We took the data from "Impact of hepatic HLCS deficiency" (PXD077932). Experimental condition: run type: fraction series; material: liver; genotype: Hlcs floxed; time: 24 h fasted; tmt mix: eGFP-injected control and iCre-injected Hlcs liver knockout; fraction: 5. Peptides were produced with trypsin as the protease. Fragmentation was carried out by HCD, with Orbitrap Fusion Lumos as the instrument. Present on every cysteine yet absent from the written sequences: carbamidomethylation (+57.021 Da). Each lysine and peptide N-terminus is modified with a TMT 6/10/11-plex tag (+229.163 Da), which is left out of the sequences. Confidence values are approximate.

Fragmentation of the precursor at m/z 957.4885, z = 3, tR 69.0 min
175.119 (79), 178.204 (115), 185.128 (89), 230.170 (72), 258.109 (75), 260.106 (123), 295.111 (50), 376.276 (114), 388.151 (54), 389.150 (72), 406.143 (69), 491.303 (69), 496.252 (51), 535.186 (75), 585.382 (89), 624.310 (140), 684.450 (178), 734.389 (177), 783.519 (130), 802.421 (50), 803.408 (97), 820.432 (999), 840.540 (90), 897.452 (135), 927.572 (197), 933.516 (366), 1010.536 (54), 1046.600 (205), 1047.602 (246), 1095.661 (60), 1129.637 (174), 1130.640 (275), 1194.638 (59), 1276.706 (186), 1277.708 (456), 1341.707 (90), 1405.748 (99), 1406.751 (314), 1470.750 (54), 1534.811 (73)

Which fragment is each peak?
376.276: y1, 491.303: y2, 734.389: y5, 897.452: y6, 1010.536: y7, 585.382: b3, 684.450: b4, 783.519: b5, 840.540: b6, 927.572: b7, 1095.661: b9, 230.170: cleaved tag

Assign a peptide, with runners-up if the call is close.
1) LELVVGSPASCM(+15.99)ELELYGADDK, 0.99

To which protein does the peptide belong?
Tubulin-folding cofactor B (Tbcb, Q9D1E6), residues 41 to 62.

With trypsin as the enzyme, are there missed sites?
Zero missed sites.

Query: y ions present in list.
y1, y2, y5, y6 and y7.